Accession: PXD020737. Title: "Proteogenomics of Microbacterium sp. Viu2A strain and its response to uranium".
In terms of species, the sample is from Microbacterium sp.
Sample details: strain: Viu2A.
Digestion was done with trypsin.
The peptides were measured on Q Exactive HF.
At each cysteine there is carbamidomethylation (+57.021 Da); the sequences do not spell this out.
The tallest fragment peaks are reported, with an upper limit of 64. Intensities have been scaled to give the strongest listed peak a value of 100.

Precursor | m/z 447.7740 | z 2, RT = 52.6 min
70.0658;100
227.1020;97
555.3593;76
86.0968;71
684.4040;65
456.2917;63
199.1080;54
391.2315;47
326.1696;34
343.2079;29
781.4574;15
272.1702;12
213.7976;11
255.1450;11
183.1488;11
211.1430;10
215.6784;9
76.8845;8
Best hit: IPEVLAPR [firm]
Modifications: none | Theoretical neutral mass: 893.5335 Da | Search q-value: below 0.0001 | Source protein: Flavodoxin-dependent (E)-4-hydroxy-3-methylbut-2-enyl-diphosphate synthase (ispG, A0ACD4B218) | Precursor neutral mass: 893.533 Da | Order not fixed by the main ion series: P7-R8
Assignments: y2 +PR = 272.1702 | y3 +A = 343.2079 | y4 +L = 456.2917 | y5 +V = 555.3593 | y6 +E = 684.4040 | y7 +P = 781.4574 | y7^2+ = 391.2315 | b2 +IP = 211.1430 | y2-NH3 = 255.1450 | a2 = 183.1488 | internal PE-CO = 199.1080 | internal PE = 227.1020 | internal PEV = 326.1696 | P immonium = 70.0658 | L/I immonium = 86.0968